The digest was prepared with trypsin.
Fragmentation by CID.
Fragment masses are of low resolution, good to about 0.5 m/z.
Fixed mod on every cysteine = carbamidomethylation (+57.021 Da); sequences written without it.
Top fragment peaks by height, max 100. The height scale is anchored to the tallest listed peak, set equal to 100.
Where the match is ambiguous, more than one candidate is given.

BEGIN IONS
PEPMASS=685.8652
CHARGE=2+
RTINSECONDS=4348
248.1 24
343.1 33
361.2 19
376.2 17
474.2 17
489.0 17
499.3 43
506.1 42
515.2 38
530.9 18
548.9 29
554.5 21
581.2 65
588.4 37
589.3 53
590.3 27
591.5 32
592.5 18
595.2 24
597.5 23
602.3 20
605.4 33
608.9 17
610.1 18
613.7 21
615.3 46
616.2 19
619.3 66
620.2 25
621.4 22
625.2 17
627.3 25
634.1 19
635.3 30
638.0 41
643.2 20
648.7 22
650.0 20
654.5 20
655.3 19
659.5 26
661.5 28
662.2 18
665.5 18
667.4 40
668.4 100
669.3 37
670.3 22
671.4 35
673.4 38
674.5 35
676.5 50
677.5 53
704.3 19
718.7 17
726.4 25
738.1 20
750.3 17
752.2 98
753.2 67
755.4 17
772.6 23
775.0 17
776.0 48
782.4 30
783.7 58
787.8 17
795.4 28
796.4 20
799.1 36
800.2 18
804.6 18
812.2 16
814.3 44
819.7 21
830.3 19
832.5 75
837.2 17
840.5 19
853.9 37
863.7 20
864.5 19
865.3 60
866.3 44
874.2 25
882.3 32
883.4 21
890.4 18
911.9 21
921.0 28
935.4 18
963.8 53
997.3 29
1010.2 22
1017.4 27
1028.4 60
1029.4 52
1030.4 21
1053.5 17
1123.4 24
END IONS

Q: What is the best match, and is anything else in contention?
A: {"AAAEYLYDILTK": 0.99}

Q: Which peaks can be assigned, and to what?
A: 248.1 -> y2, 361.2 -> y3, 474.2 -> y4, 589.3 -> y5, 752.2 -> y6, 865.3 -> y7, 1028.4 -> y8, 343.1 -> b4, 506.1 -> b5, 619.3 -> b6, 782.4 -> b7, 1010.2 -> b9, 1123.4 -> b10, 676.5 -> precursor-H2O^2, 590.3 -> y5 iso1, 620.2 -> b6 iso1

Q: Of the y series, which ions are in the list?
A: y2, y3, y4, y5, y6, y7 and y8.

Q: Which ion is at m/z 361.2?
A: The annotation at m/z 361.2 is y3, which stands for the last 3 residues (LTK), charge 1+.

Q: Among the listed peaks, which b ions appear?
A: b4, b5, b6, b7, b9 and b10.

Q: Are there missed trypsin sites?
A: Missed cleavages: none.